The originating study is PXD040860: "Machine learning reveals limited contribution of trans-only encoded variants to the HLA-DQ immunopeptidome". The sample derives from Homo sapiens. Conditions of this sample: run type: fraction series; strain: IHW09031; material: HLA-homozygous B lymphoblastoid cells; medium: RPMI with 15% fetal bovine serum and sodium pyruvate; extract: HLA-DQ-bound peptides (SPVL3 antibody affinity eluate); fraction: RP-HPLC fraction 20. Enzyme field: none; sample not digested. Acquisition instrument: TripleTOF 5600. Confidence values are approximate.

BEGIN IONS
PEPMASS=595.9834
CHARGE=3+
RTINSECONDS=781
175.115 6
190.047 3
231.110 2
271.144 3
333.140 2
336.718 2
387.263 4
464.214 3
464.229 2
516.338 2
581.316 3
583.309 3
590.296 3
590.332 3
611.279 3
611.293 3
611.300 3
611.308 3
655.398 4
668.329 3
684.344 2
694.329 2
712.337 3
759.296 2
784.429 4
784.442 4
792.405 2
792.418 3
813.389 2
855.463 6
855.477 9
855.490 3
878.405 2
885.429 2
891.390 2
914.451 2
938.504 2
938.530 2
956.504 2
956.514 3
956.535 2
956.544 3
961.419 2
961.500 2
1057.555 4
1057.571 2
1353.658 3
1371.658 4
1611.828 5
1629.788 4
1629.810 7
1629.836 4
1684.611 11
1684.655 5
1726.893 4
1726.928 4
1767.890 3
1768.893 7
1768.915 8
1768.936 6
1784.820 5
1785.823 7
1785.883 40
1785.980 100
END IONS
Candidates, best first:
  RGYSFTTTAEREIVR (99%)
Modified residues: none | Chemical formula: C77H124N24O25 | Monoisotopic mass: 1784.9169 Da | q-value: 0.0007 | Order not shown by the fragments: G2-S4, A9-E10, R11-E12, I13-V14
Assigned peaks: y1 175.115 | y3 387.263 | y5++ 336.718 | y14 1629.836 | b4 464.229 | b5 611.293 | b6 712.337 | b7 813.389 | b8 914.451 | b14 1611.828 | y5-NH3 655.398 | y6-NH3 784.429 | y7-NH3 855.463 | y8-NH3 956.514 | y9-NH3 1057.571 | b6-H2O 694.329 | a5 583.309 | a6 684.344 | p-NH3+++ 590.296